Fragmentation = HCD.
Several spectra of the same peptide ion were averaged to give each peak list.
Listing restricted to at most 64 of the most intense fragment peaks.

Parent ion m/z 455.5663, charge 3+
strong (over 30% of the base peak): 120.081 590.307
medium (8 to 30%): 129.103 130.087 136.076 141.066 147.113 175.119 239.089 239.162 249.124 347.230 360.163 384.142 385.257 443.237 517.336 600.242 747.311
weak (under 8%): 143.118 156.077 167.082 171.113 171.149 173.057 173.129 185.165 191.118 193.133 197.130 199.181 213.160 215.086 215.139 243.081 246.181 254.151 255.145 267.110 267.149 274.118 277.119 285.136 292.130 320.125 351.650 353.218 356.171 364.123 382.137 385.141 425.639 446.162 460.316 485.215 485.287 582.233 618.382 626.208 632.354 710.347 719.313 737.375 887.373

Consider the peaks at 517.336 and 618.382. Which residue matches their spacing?
The separation is 101.046, consistent with threonine (T) at residue mass 101.048.

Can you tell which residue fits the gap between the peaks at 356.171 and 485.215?
That is a gap of 129.044, so it matches glutamate (E) (residue mass 129.043).

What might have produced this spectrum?
AFHEDFTGITVK, 99%

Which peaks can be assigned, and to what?
imm(F) (120.08); y1-H2O (129.10); y1-NH3 (130.09); y1 (147.11); a2 (191.12); y2 (246.18); y3 (347.23); b3 (356.17); internal-HED-H2O (364.12); internal-HED (382.14); y4 (460.32); b4 (485.22); y5 (517.34); b5-H2O (582.23); b5 (600.24); y6 (618.38); a6 (719.31); b6 (747.31); b8-H2O (887.37)

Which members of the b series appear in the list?
b3, b4, b5 and b6.